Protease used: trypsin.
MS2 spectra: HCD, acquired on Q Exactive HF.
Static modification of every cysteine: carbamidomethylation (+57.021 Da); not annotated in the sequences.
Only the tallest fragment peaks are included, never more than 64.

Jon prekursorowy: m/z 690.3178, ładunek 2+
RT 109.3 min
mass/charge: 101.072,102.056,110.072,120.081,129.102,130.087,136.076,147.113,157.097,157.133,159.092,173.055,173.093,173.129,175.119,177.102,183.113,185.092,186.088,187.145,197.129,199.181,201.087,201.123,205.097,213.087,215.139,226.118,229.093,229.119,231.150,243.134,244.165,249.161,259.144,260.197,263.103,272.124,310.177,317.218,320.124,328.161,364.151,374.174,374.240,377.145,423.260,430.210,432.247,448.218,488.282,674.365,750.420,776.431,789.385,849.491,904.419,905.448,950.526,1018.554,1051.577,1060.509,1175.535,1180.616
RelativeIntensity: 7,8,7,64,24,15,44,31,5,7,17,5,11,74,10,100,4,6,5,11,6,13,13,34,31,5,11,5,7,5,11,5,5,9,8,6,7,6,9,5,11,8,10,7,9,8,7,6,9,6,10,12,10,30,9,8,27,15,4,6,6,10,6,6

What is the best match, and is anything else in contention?
GFN[+0.9840]GVDDWNNLK (99%)

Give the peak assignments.
147.113 y1, 260.197 y2, 374.240 y3, 488.282 y4, 674.365 y5, 789.385 y6, 904.419 y7, 1060.509 y9, 1175.535 y10, 205.097 b2, 320.124 b3, 377.145 b4, 129.102 y1-H2O, 130.087 y1-NH3, 177.102 a2, 157.097 GV internal, 173.055 N[+0.9840]G internal, 229.093 NN internal, 263.103 FN[+0.9840] internal, 272.124 N[+0.9840]GV internal, 120.081 Imm-F, 159.092 Imm-W

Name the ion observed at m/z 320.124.
At m/z 320.124 the ion is b3, which denotes the first 3 residues (GFN), charge 1+.